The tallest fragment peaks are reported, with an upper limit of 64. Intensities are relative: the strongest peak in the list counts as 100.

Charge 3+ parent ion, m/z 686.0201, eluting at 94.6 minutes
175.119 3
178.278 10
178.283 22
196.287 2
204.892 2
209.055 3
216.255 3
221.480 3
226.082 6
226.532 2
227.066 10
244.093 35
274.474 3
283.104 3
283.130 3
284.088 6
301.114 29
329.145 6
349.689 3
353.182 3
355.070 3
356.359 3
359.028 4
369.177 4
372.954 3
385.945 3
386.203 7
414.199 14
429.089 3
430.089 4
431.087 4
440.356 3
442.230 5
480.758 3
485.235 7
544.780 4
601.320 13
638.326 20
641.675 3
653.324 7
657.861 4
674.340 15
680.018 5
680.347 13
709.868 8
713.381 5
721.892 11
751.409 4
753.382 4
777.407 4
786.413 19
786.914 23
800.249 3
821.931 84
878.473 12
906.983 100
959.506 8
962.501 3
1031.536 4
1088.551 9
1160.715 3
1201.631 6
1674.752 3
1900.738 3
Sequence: DQGLAEQILEHAISTFQR
How sure: 99%
Other possibilities: -
Chemical formula: C89H142N26O30 | Bonds covered: 13 of 17 | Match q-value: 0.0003 | Protein: UPF0302 protein YpiB (ypiB, P54390) | Protein positions: 132-149 | Organism: Bacillus subtilis | Observed mass: 2055.038 Da | Residues whose order the peaks leave open: D1-Q2, H11-A12, T15-Q17
Peak assignments:
- y1 +R, 175.12
- y5, 638.33
- y6 +I, 751.41
- y8 +HA, 959.51
- y9 +E, 1088.55
- y9++, 544.78
- y10 +L, 1201.63
- y10++, 601.32
- y11++ +I, 657.86
- y12++ +Q, 721.89
- y13++ +E, 786.41
- y14++ +A, 821.93
- y15++ +L, 878.47
- y16++ +G, 906.98
- b2 +DQ, 244.09
- b3 +G, 301.11
- b4 +L, 414.20
- b5 +A, 485.24
- b12++, 653.32
- b13++ +I, 709.87
- b14++ +S, 753.38
- y12-NH3++, 713.38
- y13-H2O++, 777.41
- y17-NH3++, 962.50
- b2-H2O, 226.08
- b2-NH3, 227.07
- b3-H2O, 283.10
- b3-NH3, 284.09
- a4, 386.20
- parent-H2O+++, 680.02
- parent-NH3+++, 680.35
- int(AEQ), 329.15
- int(LAEQ), 442.23
- y13++ M+1, 786.91

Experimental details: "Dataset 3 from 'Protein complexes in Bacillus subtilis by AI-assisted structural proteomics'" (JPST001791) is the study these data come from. The sample comes from Bacillus subtilis subsp. subtilis str. 168. Conditions of this sample: strain: 168; material: cells, soluble proteome; treatment: in-cell crosslinking with DSSO; extract: crosslinked peptides enriched by cation exchange and size exclusion chromatography. The sample was digested using trypsin. Mass spectrometer: Orbitrap Fusion Lumos.